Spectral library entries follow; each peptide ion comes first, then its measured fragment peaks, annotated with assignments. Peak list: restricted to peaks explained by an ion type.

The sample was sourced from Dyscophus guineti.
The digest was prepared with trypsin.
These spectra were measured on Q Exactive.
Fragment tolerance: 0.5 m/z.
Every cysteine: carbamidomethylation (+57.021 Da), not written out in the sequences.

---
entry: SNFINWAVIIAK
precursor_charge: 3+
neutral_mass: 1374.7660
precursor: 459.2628
mz: [200.04, 331.09, 349.00, 381.60, 417.10, 444.27, 445.42, 523.30, 543.29, 544.34, 614.38, 762.21, 833.42]
intensity: [25, 45, 32, 26, 78, 83, 22, 21, 100, 21, 34, 22, 27]
ion: ["y2-H2O", "y3", "b3", "b6++", "b7++", "y4", "y4 isotope", "b9++", "y5", "y5 isotope", "y6", "b6", "b7"]
Assignment confidence: 0.99

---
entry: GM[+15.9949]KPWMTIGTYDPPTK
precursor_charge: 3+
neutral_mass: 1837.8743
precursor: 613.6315
mz: [333.15, 424.64, 429.99, 442.20, 443.10, 481.26, 557.15, 616.19, 699.18, 720.29, 817.82, 821.56, 847.02, 848.24, 878.32, 1018.32]
intensity: [35, 38, 19, 58, 15, 100, 18, 22, 21, 61, 51, 32, 28, 37, 80, 45]
ion: ["b3", "b7++", "b4", "y4", "y4 isotope", "b8++", "y5", "b5", "b12++", "y6", "y14++", "y7", "b15++", "b7", "y8", "b9"]
Assignment confidence: 0.98